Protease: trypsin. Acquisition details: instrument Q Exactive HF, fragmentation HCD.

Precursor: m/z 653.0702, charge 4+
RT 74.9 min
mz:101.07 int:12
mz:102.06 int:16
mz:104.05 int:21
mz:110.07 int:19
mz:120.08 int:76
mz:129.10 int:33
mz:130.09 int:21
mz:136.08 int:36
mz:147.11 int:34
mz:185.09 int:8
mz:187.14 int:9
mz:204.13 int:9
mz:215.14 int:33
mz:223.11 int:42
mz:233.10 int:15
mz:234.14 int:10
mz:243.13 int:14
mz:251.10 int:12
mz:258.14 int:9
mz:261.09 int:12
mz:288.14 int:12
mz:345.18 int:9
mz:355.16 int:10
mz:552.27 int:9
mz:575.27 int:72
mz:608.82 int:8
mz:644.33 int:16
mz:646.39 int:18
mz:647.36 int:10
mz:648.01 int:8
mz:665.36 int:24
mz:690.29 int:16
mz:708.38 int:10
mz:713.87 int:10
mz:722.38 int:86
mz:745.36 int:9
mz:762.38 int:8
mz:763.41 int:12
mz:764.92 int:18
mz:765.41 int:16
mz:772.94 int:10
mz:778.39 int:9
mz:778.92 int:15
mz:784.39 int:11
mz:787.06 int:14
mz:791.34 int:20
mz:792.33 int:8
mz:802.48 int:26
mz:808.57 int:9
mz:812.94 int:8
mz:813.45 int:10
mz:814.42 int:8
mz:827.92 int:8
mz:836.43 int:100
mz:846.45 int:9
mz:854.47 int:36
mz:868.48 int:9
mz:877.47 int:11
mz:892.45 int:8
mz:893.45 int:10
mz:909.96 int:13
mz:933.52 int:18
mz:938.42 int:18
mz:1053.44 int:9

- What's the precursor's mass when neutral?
  Using (m/z − 1.00728) × 4, the mass is 2608.252 Da.

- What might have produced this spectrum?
    TNRNSPNYRLINIDFTDPDESK	very high

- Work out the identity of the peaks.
  836.43: b14++ | 722.38: b12++ | 120.08: imm. F | 575.27: y5 | 136.08: imm. Y | 147.11: y1 | 129.10: y1-H2O | 665.36: b11++ | 130.09: y1-NH3 | 791.34: y7 | 938.42: y8 | 102.06: imm. E | 690.29: y6 | 778.92: b13++ | 909.96: b15++ | 288.14: y5++ | 234.14: y2 | 713.87: b12-NH3++ | 345.18: y3-H2O | 1053.44: y9 | 745.36: y13-NH3++ | 552.27: b9++ | 827.92: b14-NH3++ | 185.09: int SP | 608.82: b10++